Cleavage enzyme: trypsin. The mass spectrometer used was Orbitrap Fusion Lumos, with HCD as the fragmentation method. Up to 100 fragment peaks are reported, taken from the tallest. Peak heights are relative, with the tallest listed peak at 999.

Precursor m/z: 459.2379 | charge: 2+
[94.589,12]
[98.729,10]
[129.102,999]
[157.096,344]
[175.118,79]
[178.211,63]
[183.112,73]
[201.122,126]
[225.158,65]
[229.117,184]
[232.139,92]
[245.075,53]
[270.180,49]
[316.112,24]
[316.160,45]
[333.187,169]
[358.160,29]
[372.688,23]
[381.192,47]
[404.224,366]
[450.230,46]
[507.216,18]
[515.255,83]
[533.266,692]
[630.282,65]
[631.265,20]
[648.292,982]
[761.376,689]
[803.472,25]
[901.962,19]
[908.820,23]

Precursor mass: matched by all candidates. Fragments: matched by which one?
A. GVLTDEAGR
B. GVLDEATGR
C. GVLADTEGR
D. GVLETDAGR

Chosen: B (GVLDEATGR). A count of matched b and y ions gives 7 for A, 10 for B, 7 for C and 7 for D.

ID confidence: confident
Peak annotations: 129.102 is a2 | 157.096 is b2 | 175.118 is y1 | 201.122 is LD-CO internal | 229.117 is LD internal | 232.139 is y2 | 245.075 is DE internal | 270.180 is b3 | 316.112 is DEA internal | 316.160 is y3-NH3 | 333.187 is y3 | 358.160 is LDE internal | 381.192 is y7^2+ | 404.224 is y4 | 450.230 is p-H2O^2+ | 515.255 is y5-H2O | 533.266 is y5 | 630.282 is y6-H2O | 631.265 is y6-NH3 | 648.292 is y6 | 761.376 is y7